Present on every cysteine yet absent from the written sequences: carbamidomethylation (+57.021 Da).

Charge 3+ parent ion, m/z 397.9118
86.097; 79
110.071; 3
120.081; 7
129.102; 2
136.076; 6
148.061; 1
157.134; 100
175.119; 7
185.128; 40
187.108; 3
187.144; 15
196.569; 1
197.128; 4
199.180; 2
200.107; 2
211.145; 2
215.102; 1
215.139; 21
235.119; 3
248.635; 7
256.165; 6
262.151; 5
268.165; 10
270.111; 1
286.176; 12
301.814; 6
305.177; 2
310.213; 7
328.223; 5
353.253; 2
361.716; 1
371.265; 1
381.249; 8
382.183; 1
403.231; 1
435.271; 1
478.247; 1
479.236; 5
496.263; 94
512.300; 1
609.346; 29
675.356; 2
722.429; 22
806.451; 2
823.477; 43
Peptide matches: {"ALAITLLPHSR": "confident, 99%"}
Elemental formula: C54H94N16O14
Error: +0.0 ppm
Share of listed intensity explained: 92%
Source protein: Selenoprotein O (SMACR_02439, A0A8S8ZS85)
Explained peaks:
86.097; 79 [imm(L/I)]
110.071; 3 [imm(H)]
120.081; 7 [n/a]
129.102; 2 [n/a]
136.076; 6 [n/a]
148.061; 1 [n/a]
157.134; 100 [a2]
175.119; 7 [y1]
185.128; 40 [b2]
187.108; 3 [n/a]
187.144; 15 [int. IT-CO]
196.569; 1 [n/a]
197.128; 4 [int. IT-H2O]
199.180; 2 [n/a]
200.107; 2 [y3^2]
211.145; 2 [int. LP]
215.102; 1 [n/a]
215.139; 21 [int. IT]
235.119; 3 [int. PH]
248.635; 7 [y4^2]
256.165; 6 [b3]
262.151; 5 [y2]
268.165; 10 [int. AIT-H2O]
270.111; 1 [n/a]
286.176; 12 [int. AIT]
301.814; 6 [n/a]
305.177; 2 [y5^2]
310.213; 7 [int. ITL-H2O]
328.223; 5 [int. ITL]
353.253; 2 [n/a]
361.716; 1 [y6^2]
371.265; 1 [n/a]
381.249; 8 [n/a]
382.183; 1 [y3-NH3]
403.231; 1 [n/a]
435.271; 1 [n/a]
478.247; 1 [y4-H2O]
479.236; 5 [y4-NH3]
496.263; 94 [y4]
512.300; 1 [n/a]
609.346; 29 [y5]
675.356; 2 [n/a]
722.429; 22 [y6]
806.451; 2 [y7-NH3]
823.477; 43 [y7]

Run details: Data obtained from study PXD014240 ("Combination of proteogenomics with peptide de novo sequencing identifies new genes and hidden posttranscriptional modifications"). Sample origin: Sordaria macrospora. Sample conditions: strain: R19027 (wild type); genotype: wild type; genome: PRJNA391581; material: mycelium; time: 7 days; medium: BMM liquid medium; method: trypsin digestion, pH 8. Digestion was done with trypsin.